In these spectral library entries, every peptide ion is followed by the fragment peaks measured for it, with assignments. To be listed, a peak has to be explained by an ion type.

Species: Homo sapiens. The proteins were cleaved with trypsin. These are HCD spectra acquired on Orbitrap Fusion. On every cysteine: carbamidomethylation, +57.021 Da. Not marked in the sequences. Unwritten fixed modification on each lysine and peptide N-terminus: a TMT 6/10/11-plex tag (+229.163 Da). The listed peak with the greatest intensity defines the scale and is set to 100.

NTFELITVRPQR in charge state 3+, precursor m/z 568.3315
120.08 35 immonium F
175.12 48 y1
215.14 5 int. IT
226.12 6 int. PQ
230.17 33 intact tag
277.12 5 int. FE
344.21 12 b1
378.17 6 int. TFE
383.20 19 y3-NH3
400.23 34 y3
445.26 39 b2
491.81 23 y8++
539.31 15 y4-NH3
562.33 11 prec-H2O+++
564.34 7 a3
592.33 29 b3
629.86 7 y10++
638.37 17 y5-NH3
652.38 9 b9++
680.39 14 y11++
693.37 13 a4
721.37 100 b4
739.42 61 y6-NH3
756.44 12 y6
764.93 9 b11++
765.43 9 b11++ isotope
806.46 5 a5
834.46 40 b5
852.51 25 y7-NH3
869.52 6 y7
965.59 10 y8-NH3
1094.63 9 y9-NH3
Certainty: 0.99

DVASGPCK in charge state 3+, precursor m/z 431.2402
133.04 4 immonium C(cam)
155.08 7 int. GP
230.17 60 intact tag
317.18 38 y3++
345.20 43 b1
345.69 4 y4++
376.27 78 y1
416.27 23 a2
444.26 60 b2
487.31 7 a3
515.30 39 b3
536.31 100 y2
574.34 7 a4
584.32 13 b4-H2O
602.33 25 b4
633.36 14 y3
641.34 13 b5-H2O
659.36 25 b5
690.38 5 y4
Certainty: 0.99

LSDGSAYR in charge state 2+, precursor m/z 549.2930
136.08 79 immonium Y
157.11 4 y1-H2O
158.09 28 y1-NH3
175.12 83 y1
198.09 4 int. GSA-H2O
207.11 10 int. AY-CO
216.10 3 int. GSA
230.17 74 intact tag
235.11 6 int. AY
242.08 3 int. SDG-H2O
260.09 3 int. SDG
315.26 19 a1
321.16 26 y2-NH3
338.18 7 y2
343.26 20 b1
392.19 3 y3-NH3
402.29 3 a2
409.22 2 y3
430.29 12 b2
535.26 6 y5-H2O
536.24 6 y5-NH3
540.29 13 prec-H2O++
545.31 44 b3
553.27 100 y5
602.34 18 b4
661.37 17 a5
668.30 8 y6
671.35 13 b5-H2O
689.37 61 b5
732.41 26 a6
738.30 4 y7-NH3
742.40 5 b6-H2O
755.33 26 y7
760.40 39 b6
Certainty: 0.99